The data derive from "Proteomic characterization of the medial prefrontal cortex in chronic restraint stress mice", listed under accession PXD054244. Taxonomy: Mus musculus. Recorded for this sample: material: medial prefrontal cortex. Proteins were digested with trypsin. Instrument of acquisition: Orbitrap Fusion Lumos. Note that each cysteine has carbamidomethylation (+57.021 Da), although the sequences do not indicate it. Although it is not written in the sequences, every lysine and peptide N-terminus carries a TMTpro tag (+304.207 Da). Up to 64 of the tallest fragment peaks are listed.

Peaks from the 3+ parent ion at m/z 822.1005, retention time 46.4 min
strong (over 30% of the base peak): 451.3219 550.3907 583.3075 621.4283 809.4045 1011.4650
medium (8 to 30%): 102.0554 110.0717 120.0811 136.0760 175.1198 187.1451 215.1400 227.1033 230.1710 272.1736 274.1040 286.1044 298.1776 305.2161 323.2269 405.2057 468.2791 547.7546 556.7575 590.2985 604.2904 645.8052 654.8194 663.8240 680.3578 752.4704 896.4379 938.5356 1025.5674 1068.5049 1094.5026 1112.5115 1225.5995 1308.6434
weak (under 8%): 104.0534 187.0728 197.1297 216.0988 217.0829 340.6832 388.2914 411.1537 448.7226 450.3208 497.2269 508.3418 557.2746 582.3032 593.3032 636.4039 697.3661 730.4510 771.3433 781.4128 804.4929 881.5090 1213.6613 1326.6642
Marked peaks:
451.32 y1
550.39 y2
621.43 y3
752.47 y4
881.51 y5
938.54 y6
1025.57 y7
468.28 b1
583.31 b2
680.36 b3
809.40 b4
896.44 b5
1011.47 b6
1112.51 b7
1225.60 b8
1094.50 b7-H2O
1308.64 b9-H2O
781.41 a4
187.07 int. GE
187.15 int. TL-CO
197.13 int. TL-H2O
215.14 int. TL
217.08 int. ES
227.10 int. PE
274.10 int. SGE
102.06 imm(E)
104.05 imm(M)
136.08 imm(Y)
305.22 intact tag
ID: YDPESDTLTLSGEMAVK
Estimated probability: 99%
Modifications: only the fixed ones
Formula: C95[13C]14H176N20[15N]4O37S
Calculated monoisotopic mass: 2463.2700 Da
Intensity explained: 65%
Species: Mus musculus